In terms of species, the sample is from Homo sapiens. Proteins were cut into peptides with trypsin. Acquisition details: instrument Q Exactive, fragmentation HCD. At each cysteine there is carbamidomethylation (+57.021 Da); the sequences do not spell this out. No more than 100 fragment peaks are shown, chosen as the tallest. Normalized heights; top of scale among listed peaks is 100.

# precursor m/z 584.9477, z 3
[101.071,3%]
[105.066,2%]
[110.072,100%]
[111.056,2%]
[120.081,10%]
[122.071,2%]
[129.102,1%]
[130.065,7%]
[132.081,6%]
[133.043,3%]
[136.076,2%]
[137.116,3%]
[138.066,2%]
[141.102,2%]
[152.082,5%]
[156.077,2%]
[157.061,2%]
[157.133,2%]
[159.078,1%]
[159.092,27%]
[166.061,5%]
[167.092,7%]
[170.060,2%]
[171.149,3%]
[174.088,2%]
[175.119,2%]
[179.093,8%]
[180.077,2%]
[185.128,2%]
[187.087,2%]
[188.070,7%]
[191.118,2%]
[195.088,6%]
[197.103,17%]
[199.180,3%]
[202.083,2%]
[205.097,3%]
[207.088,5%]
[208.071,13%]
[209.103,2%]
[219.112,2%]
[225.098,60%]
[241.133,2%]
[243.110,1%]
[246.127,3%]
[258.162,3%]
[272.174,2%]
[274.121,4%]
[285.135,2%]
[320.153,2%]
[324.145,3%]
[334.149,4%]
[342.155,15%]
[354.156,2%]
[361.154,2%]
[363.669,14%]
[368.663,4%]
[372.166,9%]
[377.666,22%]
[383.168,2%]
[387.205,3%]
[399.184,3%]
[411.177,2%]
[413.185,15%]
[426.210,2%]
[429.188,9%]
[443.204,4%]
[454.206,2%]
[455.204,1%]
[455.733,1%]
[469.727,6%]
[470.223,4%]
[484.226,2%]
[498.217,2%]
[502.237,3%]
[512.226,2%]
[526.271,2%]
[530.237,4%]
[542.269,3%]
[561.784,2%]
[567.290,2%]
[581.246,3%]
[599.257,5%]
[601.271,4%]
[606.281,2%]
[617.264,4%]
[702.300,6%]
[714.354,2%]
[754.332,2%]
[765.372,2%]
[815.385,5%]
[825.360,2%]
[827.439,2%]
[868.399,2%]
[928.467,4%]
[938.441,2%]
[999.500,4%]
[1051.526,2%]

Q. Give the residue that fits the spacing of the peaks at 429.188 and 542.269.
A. With a residue mass of 113.084, leucine or isoleucine (L/I) matches the gap of 113.081.

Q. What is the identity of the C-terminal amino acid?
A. The residue is tryptophan (W).

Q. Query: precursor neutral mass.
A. 1751.821 Da [(m/z − 1.00728) × 3].

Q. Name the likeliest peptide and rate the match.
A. SHFASSHALICISHW, probability 0.99

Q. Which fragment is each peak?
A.
ion	m/z
imm H	110.072
b2	225.098
imm W	159.092
b7++	377.666
a2	197.103
y2	342.155
b8++	413.185
imm F	120.081
y3	429.188
b3	372.166
b9++	469.727
y5	702.300
b2-H2O	207.088
b6-H2O	599.257
y6	815.385
b7-H2O++	368.663
y8	999.500
y7	928.467
b5	530.237
b6	617.264
internal IC	274.121
b4	443.204
y2-H2O	324.145
a5	502.237
internal IC-CO	246.127
imm C(cam)	133.043
internal LIC	387.205
y6-H2O++	399.184
y1	205.097
y4	542.269
internal FA	219.112
y1-H2O	187.087
b5-H2O	512.226
internal CIS	361.154
internal FA-CO	191.118
internal HF	285.135
b8	825.360
b11++	606.281
internal HA	209.103
internal ASSH	383.168
internal AL	185.128
internal AL-CO	157.133
b10++	526.271
b7	754.332
b9	938.441
b10	1051.526
b3-H2O	354.156
y3-H2O	411.177
y7-H2O++	455.733